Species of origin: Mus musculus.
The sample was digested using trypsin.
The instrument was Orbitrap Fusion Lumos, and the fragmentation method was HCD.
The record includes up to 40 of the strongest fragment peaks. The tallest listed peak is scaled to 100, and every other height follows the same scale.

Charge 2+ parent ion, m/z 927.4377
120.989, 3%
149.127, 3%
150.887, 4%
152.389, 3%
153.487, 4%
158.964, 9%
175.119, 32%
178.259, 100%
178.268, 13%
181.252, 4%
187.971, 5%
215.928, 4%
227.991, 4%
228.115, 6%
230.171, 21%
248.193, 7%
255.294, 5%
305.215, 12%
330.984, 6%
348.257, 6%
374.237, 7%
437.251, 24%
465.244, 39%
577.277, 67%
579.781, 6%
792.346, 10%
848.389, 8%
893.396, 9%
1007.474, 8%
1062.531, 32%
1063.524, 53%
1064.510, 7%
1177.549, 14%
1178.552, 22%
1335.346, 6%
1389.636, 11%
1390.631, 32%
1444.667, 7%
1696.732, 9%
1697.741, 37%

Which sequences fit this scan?
(tmtpro)-C(cam)PDN(deam)TLGVDC(cam)IER, firm, 99%

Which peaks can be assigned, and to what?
{"175.119": "y1", "305.215": "cleaved tag", "437.251": "a1", "465.244": "b1", "577.277": "y4", "792.346": "b4", "848.389": "y7", "893.396": "b5", "1062.531": "y9", "1063.524": "b7", "1177.549": "y10", "1389.636": "y12"}

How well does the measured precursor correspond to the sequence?
The error is -0.6 ppm relative to the theoretical m/z of 927.4383.

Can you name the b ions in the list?
b1, b4, b5 and b7.

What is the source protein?
Nidogen-1 (Nid1, P10493), residues 1232 to 1244.